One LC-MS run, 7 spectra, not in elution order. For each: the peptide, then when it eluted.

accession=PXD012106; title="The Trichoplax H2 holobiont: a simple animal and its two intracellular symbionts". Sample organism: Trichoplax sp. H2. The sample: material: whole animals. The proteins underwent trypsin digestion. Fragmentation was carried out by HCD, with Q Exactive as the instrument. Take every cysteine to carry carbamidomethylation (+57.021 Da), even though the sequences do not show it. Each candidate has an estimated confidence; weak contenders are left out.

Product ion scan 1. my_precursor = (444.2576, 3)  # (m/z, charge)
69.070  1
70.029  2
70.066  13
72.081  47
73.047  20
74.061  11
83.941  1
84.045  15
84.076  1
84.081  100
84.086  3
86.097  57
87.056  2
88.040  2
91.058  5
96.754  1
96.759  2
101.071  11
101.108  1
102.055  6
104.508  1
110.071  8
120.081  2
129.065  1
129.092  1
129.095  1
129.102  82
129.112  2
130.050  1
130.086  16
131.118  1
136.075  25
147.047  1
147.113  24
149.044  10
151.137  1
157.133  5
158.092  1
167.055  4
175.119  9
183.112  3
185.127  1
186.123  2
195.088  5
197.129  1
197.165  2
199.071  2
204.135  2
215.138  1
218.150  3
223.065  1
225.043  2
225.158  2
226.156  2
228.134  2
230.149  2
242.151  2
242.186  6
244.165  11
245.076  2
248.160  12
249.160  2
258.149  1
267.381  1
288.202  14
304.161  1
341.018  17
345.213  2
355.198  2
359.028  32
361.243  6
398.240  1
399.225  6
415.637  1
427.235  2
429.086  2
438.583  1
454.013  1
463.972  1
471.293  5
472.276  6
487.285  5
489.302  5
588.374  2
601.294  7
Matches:
- KLKEDEVQLTK, probability 99%
Peak identities:
147.113 → y1
74.061 → y1 2+
248.160 → y2
361.243 → y3
489.302 → y4
588.374 → y5
242.186 → b2
129.102 → y1-H2O
130.086 → y1-NH3
230.149 → y2-H2O
471.293 → y4-H2O
472.276 → y4-NH3
225.158 → b2-NH3
101.108 → a1
438.583 → precursor-NH3 3+
72.081 → imm. V
84.045 → imm. E-H2O
84.081 → imm. K-NH3
86.097 → imm. L/I
88.040 → imm. D
101.071 → imm. Q
102.055 → imm. E
RT (min): 52.6

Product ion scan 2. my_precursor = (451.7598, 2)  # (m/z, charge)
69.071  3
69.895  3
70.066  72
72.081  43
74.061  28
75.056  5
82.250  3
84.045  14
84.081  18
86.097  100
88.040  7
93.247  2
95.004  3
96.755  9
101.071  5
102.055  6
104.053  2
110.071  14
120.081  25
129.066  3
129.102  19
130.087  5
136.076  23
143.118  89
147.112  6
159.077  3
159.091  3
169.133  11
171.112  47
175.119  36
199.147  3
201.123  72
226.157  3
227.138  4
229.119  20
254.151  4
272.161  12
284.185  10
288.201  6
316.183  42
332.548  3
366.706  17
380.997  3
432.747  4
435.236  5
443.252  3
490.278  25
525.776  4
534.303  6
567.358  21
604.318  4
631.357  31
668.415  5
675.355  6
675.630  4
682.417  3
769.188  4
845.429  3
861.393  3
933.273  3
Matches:
- GITPVM[Oxidation]LR, probability 99%
Peak identities:
175.119 → y1
288.201 → y2
435.236 → y3
534.303 → y4
631.357 → y5
316.183 → y5 2+
366.706 → y6 2+
171.112 → b2
272.161 → b3
567.358 → y5-CH4SO
284.185 → y5-CH4SO 2+
254.151 → b3-H2O
143.118 → a2
70.066 → imm. P
72.081 → imm. V
74.061 → imm. T
86.097 → imm. L/I
104.053 → imm. M
RT (min): 126.1

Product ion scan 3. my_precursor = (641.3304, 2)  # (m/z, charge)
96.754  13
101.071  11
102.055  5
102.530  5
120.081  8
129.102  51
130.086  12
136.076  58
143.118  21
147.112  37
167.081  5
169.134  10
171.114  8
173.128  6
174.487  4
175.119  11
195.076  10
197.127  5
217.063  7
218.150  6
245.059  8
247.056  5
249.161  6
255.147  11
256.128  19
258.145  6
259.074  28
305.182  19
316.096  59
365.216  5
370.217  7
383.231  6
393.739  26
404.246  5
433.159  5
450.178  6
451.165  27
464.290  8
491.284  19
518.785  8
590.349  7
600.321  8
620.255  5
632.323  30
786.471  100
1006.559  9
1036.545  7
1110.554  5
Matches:
- QM[Oxidation]GYPVVSVSAK, probability 99%
Peak identities:
147.112 → y1
218.150 → y2
305.182 → y3
404.246 → y4
491.284 → y5
590.349 → y6
786.471 → y8
393.739 → y8 2+
1006.559 → y10
129.102 → y1-H2O
130.086 → y1-NH3
259.074 → b2-NH3
316.096 → b3-NH3
101.071 → a1
632.323 → precursor-H2O 2+
169.134 → internal PV-CO
197.127 → internal PV
258.145 → internal VSA
383.231 → internal PVVS
136.076 → imm. Y
RT (min): 122.4

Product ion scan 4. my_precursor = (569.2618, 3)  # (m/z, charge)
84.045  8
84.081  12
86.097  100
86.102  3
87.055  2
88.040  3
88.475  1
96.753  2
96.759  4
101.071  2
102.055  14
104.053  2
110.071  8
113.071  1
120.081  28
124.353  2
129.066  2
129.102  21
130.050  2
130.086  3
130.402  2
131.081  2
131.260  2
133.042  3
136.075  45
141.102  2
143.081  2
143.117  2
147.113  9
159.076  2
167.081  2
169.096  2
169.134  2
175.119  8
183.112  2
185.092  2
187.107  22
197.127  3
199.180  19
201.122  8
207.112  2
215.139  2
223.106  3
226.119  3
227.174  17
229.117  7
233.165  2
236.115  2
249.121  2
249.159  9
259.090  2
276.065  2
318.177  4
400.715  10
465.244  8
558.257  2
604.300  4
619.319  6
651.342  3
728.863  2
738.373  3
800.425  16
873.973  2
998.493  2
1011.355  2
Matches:
- IDCFTETTSSVFGNK, probability 99%
Peak identities:
147.113 → y1
131.081 → y2 2+
318.177 → y3
465.244 → y4
651.342 → y6
738.373 → y7
229.117 → b2
129.102 → y1-H2O
130.086 → y1-NH3
201.122 → a2
84.045 → imm. E-H2O
84.081 → imm. K-NH3
86.097 → imm. L/I
87.055 → imm. N
88.040 → imm. D
102.055 → imm. E
120.081 → imm. F
133.042 → imm. C(cam)
RT (min): 206.0

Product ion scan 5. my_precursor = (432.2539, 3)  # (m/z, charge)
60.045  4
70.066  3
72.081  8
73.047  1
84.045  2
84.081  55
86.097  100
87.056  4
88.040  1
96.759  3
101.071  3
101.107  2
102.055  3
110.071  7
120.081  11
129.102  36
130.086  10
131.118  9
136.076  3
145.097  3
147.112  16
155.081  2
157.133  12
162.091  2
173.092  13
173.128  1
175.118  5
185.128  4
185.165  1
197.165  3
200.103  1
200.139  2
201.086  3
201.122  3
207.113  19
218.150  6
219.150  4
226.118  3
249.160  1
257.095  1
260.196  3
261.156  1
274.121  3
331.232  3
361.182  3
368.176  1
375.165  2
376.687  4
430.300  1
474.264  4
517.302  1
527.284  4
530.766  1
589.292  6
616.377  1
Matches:
- KLSGNDHIVIAK, probability 99%
Peak identities:
147.112 → y1
218.150 → y2
331.232 → y3
430.300 → y4
527.284 → y10 2+
376.687 → b7 2+
129.102 → y1-H2O
130.086 → y1-NH3
200.139 → y2-H2O
201.122 → y2-NH3
368.176 → b7-NH3 2+
101.107 → a1
157.133 → internal IA-CO
185.128 → internal IA
60.045 → imm. S
72.081 → imm. V
84.081 → imm. K-NH3
86.097 → imm. L/I
87.056 → imm. N
88.040 → imm. D
110.071 → imm. H
RT (min): 56.9

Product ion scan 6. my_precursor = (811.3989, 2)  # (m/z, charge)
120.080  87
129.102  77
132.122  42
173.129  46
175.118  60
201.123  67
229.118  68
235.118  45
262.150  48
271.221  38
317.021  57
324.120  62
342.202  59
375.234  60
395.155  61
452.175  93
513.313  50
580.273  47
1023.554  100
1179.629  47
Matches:
- [Gln->pyro-Glu]-QDPAGFDTTFALISR, probability 99%
Peak identities:
175.118 → y1
262.150 → y2
375.234 → y3
1023.554 → y9
324.120 → b3
395.155 → b4
452.175 → b5
173.129 → internal IS-CO
201.123 → internal IS
120.080 → imm. F
RT (min): 371.1

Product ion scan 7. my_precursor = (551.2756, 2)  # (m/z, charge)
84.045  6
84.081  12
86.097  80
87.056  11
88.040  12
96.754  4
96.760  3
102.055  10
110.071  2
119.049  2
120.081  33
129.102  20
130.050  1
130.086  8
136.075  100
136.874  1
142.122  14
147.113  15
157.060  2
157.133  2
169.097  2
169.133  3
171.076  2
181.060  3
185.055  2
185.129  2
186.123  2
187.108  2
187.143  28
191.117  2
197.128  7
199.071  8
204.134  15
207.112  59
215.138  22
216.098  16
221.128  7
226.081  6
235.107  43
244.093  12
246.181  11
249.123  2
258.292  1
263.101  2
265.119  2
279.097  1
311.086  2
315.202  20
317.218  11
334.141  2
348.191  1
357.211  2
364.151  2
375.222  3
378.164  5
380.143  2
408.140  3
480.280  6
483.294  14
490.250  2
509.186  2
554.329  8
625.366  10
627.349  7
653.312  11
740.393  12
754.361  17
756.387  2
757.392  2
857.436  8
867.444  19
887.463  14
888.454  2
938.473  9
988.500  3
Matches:
- YALTYDEVK, probability 99%
Peak identities:
147.113 → y1
246.181 → y2
375.222 → y3
490.250 → y4
653.312 → y5
754.361 → y6
867.444 → y7
938.473 → y8
235.107 → b2
348.191 → b3
129.102 → y1-H2O
130.086 → y1-NH3
357.211 → y3-H2O
207.112 → a2
157.133 → internal AL-CO
185.129 → internal AL
187.143 → internal LT-CO
197.128 → internal LT-H2O
215.138 → internal LT
265.119 → internal TY
279.097 → internal YD
380.143 → internal TYD
408.140 → internal YDE
509.186 → internal TYDE
84.045 → imm. E-H2O
84.081 → imm. K-NH3
86.097 → imm. L/I
88.040 → imm. D
102.055 → imm. E
136.075 → imm. Y
Likely also present: NETEFYLGK/2 at m/z 550.77, with y2 204.134, b2 244.093, y3 317.218, y4 480.280, y5 627.349, y6 756.387, y7 857.436
RT (min): 131.9